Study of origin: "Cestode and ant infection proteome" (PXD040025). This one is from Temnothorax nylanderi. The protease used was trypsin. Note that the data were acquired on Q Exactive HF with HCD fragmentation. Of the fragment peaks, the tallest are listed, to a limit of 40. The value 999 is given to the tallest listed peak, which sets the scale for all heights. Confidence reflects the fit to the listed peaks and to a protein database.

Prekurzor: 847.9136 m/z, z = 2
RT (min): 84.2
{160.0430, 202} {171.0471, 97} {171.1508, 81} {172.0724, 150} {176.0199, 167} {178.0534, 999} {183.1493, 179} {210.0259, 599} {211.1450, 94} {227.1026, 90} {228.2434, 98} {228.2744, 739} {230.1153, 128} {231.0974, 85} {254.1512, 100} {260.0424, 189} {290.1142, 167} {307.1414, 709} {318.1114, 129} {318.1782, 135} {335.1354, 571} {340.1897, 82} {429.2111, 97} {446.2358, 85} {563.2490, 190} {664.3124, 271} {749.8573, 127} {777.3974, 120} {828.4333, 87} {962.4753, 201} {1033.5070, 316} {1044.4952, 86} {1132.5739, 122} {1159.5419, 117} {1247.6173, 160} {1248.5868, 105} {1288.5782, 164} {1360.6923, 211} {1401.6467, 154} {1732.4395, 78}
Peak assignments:
y3	318.1782
y4	446.2358
y6	664.3124
y7	777.3974
y9	962.4753
y10	1033.5070
y11	1132.5739
y12	1247.6173
y13	1360.6923
b1	172.0724
b2	335.1354
b4	563.2490
y4-NH3	429.2111
b2-NH3	318.1114
a2	307.1414
ID: [Carbamidomethyl]-NYLDVAGQLSMQNGK
Certainty: 80%
Next best: none of these (20%)
Neutral mass: 1693.813 Da